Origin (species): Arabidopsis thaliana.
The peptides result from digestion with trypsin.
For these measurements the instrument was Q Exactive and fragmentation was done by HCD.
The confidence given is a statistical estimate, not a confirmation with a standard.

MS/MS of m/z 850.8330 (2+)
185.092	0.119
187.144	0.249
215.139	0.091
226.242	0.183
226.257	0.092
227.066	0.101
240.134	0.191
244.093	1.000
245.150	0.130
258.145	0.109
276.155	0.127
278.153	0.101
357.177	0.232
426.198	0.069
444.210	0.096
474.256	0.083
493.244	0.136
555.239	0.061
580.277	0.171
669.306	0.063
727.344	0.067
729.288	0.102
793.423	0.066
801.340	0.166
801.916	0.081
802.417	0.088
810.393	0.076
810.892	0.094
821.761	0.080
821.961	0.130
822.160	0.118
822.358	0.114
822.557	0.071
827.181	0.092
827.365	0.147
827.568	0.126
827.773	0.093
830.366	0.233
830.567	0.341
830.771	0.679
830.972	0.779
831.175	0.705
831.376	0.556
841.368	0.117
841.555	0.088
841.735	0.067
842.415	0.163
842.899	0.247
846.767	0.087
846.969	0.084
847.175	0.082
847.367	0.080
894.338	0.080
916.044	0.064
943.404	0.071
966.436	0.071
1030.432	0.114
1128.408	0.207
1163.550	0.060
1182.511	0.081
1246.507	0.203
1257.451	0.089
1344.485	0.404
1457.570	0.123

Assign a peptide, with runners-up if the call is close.
* DQLSESM(ox)S(ph)FSSQMK (95%)

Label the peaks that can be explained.
227.066,b2-NH3
244.093,b2
278.153,y2
357.177,b3
426.198,b4-H2O
444.210,b4
493.244,y4
555.239,b5-H2O
580.277,y5
727.344,y6
729.288,y12++
894.338,y7
943.404,y8-H3PO4
1030.432,y9-H3PO4
1128.408,y9
1246.507,y11-H3PO4
1257.451,y10
1344.485,y11
1457.570,y12

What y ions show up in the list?
y2, y4, y5, y6, y7, y9, y10, y11 and y12.

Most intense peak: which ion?
The identity of the m/z 244.093 peak is b2: the first 2 residues (DQ), charge 1+.

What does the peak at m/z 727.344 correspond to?
The peak at m/z 727.344 comes from y6, that is, the last 6 residues (FSSQMK), charge 1+.

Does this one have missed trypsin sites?
Missed sites: 0.